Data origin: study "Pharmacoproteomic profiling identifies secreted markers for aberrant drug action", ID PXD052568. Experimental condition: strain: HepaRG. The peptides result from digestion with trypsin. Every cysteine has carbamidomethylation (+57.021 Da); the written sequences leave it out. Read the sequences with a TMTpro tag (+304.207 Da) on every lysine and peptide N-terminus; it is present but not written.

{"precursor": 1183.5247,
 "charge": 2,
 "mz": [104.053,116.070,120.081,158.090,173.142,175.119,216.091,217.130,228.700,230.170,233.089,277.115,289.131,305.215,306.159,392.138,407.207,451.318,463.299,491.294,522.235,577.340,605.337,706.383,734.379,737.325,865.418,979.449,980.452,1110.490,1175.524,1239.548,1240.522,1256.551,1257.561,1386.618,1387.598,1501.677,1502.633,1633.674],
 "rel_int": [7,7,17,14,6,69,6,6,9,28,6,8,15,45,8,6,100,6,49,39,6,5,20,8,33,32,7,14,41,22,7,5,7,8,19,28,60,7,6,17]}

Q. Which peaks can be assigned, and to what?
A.
175.119  y1 +R
306.159  y2 +M
407.207  y3 +T
522.235  y4 +D
737.325  y6 +TN
979.449  y8 +IE
1110.490  y9 +M
491.294  b1 +W
605.337  b2 +N
734.379  b3 +E
865.418  b4 +M
980.452  b5 +D
1256.551  b7 +FE
1387.598  b8 +M
289.131  y2-17
463.299  a1
577.340  a2
706.383  a3
104.053  immonium M
120.081  immonium F
305.215  whole tag

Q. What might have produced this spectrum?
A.
  WNEMDFEMIETNDTMR, near certain

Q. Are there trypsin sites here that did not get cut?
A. Missed sites: 0.